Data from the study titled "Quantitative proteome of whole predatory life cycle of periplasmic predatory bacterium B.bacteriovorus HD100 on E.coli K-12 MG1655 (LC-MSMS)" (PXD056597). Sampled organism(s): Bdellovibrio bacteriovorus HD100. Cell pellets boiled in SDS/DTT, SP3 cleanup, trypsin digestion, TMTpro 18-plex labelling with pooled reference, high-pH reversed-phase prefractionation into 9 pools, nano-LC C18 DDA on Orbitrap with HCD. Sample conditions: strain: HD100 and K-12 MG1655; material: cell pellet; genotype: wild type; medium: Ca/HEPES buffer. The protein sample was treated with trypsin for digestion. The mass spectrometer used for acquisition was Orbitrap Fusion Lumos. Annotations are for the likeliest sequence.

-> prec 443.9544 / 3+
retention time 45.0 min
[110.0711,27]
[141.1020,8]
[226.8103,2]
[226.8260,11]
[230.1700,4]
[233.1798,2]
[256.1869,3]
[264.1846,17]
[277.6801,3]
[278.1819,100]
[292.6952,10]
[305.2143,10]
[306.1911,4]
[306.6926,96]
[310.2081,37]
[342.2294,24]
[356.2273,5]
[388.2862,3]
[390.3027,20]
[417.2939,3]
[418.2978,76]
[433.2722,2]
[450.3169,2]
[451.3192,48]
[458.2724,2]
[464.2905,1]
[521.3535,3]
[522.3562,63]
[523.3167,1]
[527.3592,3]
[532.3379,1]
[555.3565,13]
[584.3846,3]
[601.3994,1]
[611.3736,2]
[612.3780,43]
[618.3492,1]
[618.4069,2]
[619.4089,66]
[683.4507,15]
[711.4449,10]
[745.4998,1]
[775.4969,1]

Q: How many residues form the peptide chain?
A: Residues: 7.

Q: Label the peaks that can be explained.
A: 451.3192 y1, 522.3562 y2, 619.4089 y3, 310.2081 y3++, 775.4969 y5, 418.2978 b1, 555.3565 b2, 278.1819 b2++, 612.3780 b3, 306.6926 b3++, 711.4449 b4, 356.2273 b4++, 601.3994 y3-H2O, 390.3027 a1, 527.3592 a2, 584.3846 a3, 683.4507 a4, 110.0711 immonium H, 305.2143 whole tag

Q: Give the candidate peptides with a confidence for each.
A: (tmtpro)-IHGVPAK(tmtpro)
Estimated confidence: firm, 99%
Runners-up: n/a

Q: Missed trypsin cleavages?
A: There are none.

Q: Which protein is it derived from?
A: Cell division inhibitor SULA (sulA, Q6ML18), residues 361 to 367.

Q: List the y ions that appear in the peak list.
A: y1, y2, y3 and y5.